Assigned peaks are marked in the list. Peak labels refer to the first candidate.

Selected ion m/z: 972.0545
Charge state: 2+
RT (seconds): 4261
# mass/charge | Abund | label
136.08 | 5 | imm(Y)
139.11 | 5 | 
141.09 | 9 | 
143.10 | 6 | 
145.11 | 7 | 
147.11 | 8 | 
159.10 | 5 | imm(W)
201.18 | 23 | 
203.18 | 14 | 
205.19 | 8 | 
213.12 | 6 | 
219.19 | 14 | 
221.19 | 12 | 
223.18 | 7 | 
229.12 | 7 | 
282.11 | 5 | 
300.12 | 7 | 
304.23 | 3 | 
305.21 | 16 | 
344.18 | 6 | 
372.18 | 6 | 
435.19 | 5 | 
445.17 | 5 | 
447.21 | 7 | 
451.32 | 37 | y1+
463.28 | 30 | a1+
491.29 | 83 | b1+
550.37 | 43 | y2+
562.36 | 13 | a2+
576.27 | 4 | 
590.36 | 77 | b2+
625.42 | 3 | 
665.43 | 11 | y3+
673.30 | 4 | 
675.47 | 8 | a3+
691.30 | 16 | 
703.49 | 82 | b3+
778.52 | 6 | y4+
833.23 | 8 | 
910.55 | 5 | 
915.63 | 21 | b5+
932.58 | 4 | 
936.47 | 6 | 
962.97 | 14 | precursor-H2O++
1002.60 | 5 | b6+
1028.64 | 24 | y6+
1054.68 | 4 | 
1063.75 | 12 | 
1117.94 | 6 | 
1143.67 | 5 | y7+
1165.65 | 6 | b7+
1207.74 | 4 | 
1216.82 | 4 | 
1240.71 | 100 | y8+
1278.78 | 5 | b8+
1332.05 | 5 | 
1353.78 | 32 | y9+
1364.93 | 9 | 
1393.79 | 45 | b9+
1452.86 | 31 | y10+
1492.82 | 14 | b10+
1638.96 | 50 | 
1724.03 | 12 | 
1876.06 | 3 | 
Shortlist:
  [iTRAQ8plex]-WVLPDSYLDVK[iTRAQ8plex]	50%
  [iTRAQ8plex]-WVLPDSYIDVK[iTRAQ8plex]	50%
The I/L forms fit the peaks equally well.
Precursor neutral mass: 1942.094 Da

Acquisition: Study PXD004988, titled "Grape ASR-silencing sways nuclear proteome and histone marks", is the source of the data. Taxon: Vitis vinifera. Sample details: strain: 41B embryogenic cell line; material: nuclei of embryogenic suspension cells; medium: half-strength MS medium with glycerol, maltose and naphthoxyacetic acid; extract: NaCl fraction (nucleosolic proteins); itraq mix: wild type (4 channels) and VvMSA-RNAi (4 channels). The peptides come from proteins digested with trypsin. Spectrometer: LTQ Orbitrap Velos. Fragments were measured at unit resolution, so match them within 0.5 m/z.